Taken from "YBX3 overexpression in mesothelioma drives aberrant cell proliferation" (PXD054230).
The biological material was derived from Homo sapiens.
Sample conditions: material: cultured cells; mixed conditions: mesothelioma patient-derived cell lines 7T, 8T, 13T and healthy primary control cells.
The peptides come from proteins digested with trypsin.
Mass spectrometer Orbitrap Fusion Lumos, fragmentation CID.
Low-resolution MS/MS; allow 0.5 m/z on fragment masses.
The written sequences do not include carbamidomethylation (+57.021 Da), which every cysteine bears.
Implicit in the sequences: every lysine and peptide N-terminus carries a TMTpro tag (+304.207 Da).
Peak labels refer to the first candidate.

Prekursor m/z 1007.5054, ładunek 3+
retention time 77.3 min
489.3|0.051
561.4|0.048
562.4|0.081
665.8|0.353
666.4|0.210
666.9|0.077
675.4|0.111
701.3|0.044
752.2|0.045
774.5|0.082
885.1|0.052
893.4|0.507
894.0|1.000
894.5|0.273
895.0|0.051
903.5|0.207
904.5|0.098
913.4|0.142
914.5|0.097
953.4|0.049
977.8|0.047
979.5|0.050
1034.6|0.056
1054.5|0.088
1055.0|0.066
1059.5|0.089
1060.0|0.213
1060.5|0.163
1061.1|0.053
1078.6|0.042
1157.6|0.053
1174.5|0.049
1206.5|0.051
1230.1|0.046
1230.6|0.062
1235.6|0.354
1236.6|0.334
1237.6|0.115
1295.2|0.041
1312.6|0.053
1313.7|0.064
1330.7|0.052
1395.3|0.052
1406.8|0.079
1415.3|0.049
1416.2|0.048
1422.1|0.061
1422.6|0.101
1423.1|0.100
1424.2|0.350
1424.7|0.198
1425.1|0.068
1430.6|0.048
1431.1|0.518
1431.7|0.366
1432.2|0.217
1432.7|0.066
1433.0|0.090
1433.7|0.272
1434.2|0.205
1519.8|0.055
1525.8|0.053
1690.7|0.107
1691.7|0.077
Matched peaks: 893.4: y16^2, 1235.6: b9, 665.8: y11^2, 1424.2: b24^2, 1236.6: b9 M+1, 903.5: b6, 913.4: y8, 675.4: b4, 1690.7: b14, 904.5: b6 M+1, 914.5: y8 M+1, 1059.5: y19^2, 1054.5: b17^2, 774.5: b5, 562.4: b3, 1691.7: b14 M+1, 1312.6: y11-H2O, 1330.7: y11, 1230.1: y22^2
Candidate sequences:
- GAELVEGCDGILGDNFRPTQPLSDR	very likely, 90%
Mods: only the fixed ones
Chemical formula: C122[13C]7H207N35[15N]2O44S
Theoretical neutral mass: 3019.4994 Da
Mass error: -1.7 ppm
Explained intensity: 36%
Bonds covered: 8 of 24
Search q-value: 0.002
Observed mass: 3019.494 Da
Order taken from the database: G1-E3, G7-D9, G10-D14, N15-R17, P18-D24